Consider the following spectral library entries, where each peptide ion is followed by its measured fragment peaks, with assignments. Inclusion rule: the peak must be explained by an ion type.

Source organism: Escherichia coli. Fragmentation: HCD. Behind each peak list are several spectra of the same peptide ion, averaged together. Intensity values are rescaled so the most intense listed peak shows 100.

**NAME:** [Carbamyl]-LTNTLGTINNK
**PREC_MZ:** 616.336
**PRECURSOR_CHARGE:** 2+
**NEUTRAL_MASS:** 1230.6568
No.|Mass|rel. int.|assignment
1|129.102|100.00|a1
2|130.086|15.04|y1-NH3
3|143.118|11.85|internal-LG-CO
4|147.113|34.50|y1
5|157.097|35.89|b1
6|171.113|9.07|internal-LG
7|187.144|18.69|internal-TL-CO
8|197.128|10.53|internal-TL-H2O
9|215.139|13.46|internal-TL
10|216.098|18.99|internal-TN
11|240.134|9.77|b2-H2O
12|244.129|86.38|y2-NH3
13|261.155|86.62|y2
14|299.135|14.60|internal-TNT-H2O
15|317.146|8.51|internal-TNT
16|354.176|19.65|b3-H2O
17|375.196|24.05|y3
18|455.221|20.87|b4-H2O
19|473.235|9.61|b4
20|488.284|11.46|y4
21|589.333|15.12|y5
22|628.340|9.01|y6-H2O
23|646.351|72.75|y6
24|759.435|25.78|y7
25|860.487|16.36|y8
26|957.497|8.62|y9-NH3
27|974.524|13.49|y9
28|1058.549|7.88|y10-NH3
29|1075.572|11.54|y10
END
P(correct): 0.99